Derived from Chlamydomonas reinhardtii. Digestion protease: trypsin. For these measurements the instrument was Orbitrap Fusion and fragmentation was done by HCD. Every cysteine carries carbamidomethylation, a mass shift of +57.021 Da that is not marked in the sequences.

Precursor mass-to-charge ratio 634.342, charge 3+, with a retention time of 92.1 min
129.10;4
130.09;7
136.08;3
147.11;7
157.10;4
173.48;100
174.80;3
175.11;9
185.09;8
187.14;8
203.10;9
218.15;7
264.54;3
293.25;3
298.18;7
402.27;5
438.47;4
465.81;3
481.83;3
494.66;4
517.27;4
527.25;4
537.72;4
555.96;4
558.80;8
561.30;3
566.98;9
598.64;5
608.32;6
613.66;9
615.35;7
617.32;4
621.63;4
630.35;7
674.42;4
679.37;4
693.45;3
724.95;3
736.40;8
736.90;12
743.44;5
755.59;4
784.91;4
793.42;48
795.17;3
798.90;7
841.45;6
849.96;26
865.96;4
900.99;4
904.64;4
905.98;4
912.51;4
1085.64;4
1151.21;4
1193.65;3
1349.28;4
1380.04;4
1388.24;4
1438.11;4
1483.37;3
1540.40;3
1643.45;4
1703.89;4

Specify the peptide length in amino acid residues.
Number of residues: 17.

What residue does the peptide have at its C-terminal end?
K (lysine).

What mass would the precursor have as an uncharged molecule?
(m/z − 1.00728) × 3 = 1900.004 Da.

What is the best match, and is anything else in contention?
{"TTLNNQLNSLRDELAAK": 0.99}

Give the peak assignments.
y1-H2O+ at 129.10, y1-NH3+ at 130.09, y1+ at 147.11, a2+ at 175.11, b2-H2O+ at 185.09, b2+ at 203.10, y2+ at 218.15, b3-H2O+ at 298.18, y4+ at 402.27, b5-NH3+ at 527.25, y10++ at 558.80, y15+++ at 566.98, y11++ at 615.35, y12++ at 679.37, y13++ at 736.40, y13++ iso1 at 736.90, y14-NH3++ at 784.91, y14++ at 793.42, y15-NH3++ at 841.45, y15++ at 849.96